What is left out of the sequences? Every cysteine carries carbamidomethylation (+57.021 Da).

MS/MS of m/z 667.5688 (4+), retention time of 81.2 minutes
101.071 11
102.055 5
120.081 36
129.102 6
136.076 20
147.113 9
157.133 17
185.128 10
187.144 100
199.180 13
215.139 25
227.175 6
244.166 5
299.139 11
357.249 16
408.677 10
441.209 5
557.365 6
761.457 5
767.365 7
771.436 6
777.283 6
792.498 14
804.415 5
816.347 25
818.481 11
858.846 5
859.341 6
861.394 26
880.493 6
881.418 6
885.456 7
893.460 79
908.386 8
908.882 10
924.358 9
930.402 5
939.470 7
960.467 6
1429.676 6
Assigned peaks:
| m/z | ion |
|---|---|
| 147.113 | y1 +K |
| 861.394 | y8 |
| 960.467 | y9 +V |
| 227.175 | b2 +LI |
| 129.102 | y1-H2O |
| 199.180 | a2 |
| 101.071 | imm(Q) |
| 102.055 | imm(E) |
| 136.076 | imm(Y) |
Ranking:
1. LIDEDTEEEKTYQIVGDQEADVK, probability 60%
Measured neutral mass: 2666.246 Da
Probably co-isolated: TLPSRPEAENSGGFSLPIK (3+, m/z 667.36): b2 215.139, y3 357.249, y5 557.365, y7 761.457, y8 818.481

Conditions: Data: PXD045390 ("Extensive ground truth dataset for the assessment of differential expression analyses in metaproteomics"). The peptides come from proteins digested with trypsin. Instrument = Orbitrap Exploris 480; fragmentation = HCD.